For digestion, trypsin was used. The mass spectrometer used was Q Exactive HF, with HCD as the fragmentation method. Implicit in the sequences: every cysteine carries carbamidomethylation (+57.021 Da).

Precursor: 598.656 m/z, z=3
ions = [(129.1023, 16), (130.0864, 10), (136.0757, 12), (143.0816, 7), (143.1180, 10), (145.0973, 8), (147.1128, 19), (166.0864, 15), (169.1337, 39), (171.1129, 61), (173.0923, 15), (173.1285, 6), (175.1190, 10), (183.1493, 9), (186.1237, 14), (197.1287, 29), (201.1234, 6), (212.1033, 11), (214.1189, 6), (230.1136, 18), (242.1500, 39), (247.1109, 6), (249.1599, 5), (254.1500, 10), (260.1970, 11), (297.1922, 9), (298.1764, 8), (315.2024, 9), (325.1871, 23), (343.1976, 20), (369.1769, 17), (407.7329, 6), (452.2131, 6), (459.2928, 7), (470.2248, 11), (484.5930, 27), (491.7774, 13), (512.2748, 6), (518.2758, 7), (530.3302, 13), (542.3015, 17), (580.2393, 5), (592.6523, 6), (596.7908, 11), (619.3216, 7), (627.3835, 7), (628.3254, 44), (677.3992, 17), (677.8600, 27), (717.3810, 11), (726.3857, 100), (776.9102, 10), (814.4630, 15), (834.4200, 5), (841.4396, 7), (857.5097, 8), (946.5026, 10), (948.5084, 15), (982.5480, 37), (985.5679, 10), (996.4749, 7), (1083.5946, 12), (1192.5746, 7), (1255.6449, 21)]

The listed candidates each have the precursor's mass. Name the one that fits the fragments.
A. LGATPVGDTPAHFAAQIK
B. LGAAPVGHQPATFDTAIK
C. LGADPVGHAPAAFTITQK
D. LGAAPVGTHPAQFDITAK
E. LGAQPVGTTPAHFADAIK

A (LGATPVGDTPAHFAAQIK).

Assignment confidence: 99%
Marked peaks: y14^2 = 726.3857, b2 = 171.1129, y12^2 = 628.3254, b3 = 242.1500, internal-PV-28 = 169.1337, y9 = 982.5480, internal-PV = 197.1287, y13^2 = 677.8600, b4-18 = 325.1871, y12 = 1255.6449, b4 = 343.1976, y1 = 147.1128, internal-GAT = 230.1136, internal-PVGD = 369.1769, y6 = 677.3992, y10^2 = 542.3015, y1-18 = 129.1023, internal-AT = 173.0923, y7 = 814.4630, y9^2 = 491.7774, y5 = 530.3302, y10 = 1083.5946, y14-18^2 = 717.3810, internal-PVGDT = 470.2248, y2 = 260.1970, internal-GAT-18 = 212.1033, a2 = 143.1180, y1-17 = 130.0864, internal-PVG = 254.1500, y15^2 = 776.9102, a4 = 315.2024, internal-TPV = 298.1764, internal-AT-28 = 145.0973, internal-AA = 143.0816, y15^3 = 518.2758, y4 = 459.2928, y12-18^2 = 619.3216, y7^2 = 407.7329, prec-18^3 = 592.6523